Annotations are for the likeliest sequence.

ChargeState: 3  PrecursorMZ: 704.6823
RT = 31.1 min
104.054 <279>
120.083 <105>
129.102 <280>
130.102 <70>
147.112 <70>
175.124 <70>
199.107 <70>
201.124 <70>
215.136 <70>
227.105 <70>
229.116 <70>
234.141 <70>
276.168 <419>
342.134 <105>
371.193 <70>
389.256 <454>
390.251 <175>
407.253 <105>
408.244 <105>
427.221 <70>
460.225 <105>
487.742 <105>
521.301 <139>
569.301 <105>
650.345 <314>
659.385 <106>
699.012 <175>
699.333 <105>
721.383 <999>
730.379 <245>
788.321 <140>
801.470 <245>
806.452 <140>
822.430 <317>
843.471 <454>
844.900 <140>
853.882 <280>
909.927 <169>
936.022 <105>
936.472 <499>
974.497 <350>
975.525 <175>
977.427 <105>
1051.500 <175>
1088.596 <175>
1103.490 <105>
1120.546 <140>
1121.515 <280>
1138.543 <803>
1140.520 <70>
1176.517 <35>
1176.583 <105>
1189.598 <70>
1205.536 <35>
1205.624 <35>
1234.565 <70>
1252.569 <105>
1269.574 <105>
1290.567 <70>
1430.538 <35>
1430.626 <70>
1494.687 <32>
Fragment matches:
y1: 147.112
y4: 521.301
y5: 650.345
y6: 721.383
y7: 822.430
y8: 936.472
y9: 1051.500
y10: 1138.543
y11: 1269.574
b2: 276.168
b3: 389.256
b6: 730.379
b7: 843.471
b8: 974.497
b16^2: 909.927
y1-H2O: 129.102
y8-NH3^2: 460.225
y10-NH3: 1121.515
y15-NH3^2: 853.882
parent-NH3^3: 699.012
internal DL-CO: 201.124
internal DL: 229.116
imm. M: 104.054
imm. F: 120.083
Sequence: FKIPEDLMSDNTAENLFK
Confidence in the match: firm
Not ruled out: none close
Modifications: none | Mass error: +0.3 ppm | Share of listed intensity explained: 66% | Bonds covered: 13 of 17 | Observed mass: 2111.025 Da

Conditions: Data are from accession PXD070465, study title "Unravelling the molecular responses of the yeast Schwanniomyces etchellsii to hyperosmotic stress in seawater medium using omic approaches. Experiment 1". Experimental condition: organism: Schwanniomyces etchellsii; strain: CECT 11406; material: yeast cells. Digest: trypsin. MS used: TripleTOF 6600+.